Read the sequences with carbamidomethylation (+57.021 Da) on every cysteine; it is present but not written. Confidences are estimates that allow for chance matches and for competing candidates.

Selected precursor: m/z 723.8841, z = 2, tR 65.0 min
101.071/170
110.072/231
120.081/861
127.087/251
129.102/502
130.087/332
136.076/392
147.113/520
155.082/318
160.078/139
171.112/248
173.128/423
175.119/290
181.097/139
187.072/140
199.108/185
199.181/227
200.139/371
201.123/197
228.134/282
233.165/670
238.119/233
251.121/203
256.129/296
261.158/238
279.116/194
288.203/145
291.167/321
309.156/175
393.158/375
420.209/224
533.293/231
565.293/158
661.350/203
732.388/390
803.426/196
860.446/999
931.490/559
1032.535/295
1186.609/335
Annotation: imm(Q) (101.071); imm(F) (120.081); internal-GP-CO (127.087); y1-H2O+ (129.102); y1-NH3+ (130.087); y1+ (147.113); internal-GP (155.082); internal-PT-CO (171.112); internal-PT-H2O (181.097); internal-EG (187.072); internal-PT (199.108); a2+ (233.165); internal-GPT-H2O (238.119); internal-GPT (256.129); b2+ (261.158); y3+ (291.167); y4+ (420.209); y5+ (533.293); y12++ (565.293); y6+ (661.350); y7+ (732.388); y8+ (803.426); y9+ (860.446); y10+ (931.490); y11+ (1032.535); y13+ (1186.609)
Sequence: IFGPTAGAAQLEGSK
ID confidence: 99%
PTMs: none; Monoisotopic mass: 1445.7514 Da; Error: +1.5 ppm; Share of listed intensity explained: 71%; Bond coverage: 12 of 14

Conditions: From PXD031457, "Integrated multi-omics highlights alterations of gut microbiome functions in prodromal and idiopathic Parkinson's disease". Enzymatic digestion was performed using trypsin. Mass spectrometer used: Q Exactive HF.